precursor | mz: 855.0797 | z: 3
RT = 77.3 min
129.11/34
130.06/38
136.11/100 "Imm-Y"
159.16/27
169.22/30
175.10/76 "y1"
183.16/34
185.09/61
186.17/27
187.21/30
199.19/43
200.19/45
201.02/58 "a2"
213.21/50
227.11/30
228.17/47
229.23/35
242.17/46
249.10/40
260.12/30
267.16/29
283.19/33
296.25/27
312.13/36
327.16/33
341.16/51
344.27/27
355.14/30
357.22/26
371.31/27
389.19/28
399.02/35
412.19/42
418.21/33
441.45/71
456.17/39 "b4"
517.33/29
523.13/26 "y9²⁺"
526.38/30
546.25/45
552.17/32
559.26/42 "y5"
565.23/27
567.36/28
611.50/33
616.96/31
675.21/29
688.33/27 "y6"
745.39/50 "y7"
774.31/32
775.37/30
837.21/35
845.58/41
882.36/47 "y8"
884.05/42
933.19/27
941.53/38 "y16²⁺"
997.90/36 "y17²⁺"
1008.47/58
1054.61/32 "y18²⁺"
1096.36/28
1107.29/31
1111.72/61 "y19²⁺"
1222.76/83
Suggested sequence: LDINLLDNVVNC(cam)LYHGEGAQQR, carrying a sodium ion in place of a proton (+21.982 Da) at an undetermined site
Certainty: good
Protein: Exportin-1 (XPO1, O14980)
Location: 23-44
Organism: Homo sapiens

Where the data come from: The sample derives from Homo sapiens. Sample conditions: run type: fraction series; strain: HCCLM3; material: cultured cells; health: hepatocellular carcinoma; medium: DMEM with 10% fetal bovine serum; extract: whole-cell lysate tryptic peptides, high-pH reversed-phase fractionated; fraction: 1. Protease used: trypsin. The spectra come from Q Exactive HF, and fragmentation was by HCD. Expect fragment mass errors of up to 0.5 m/z.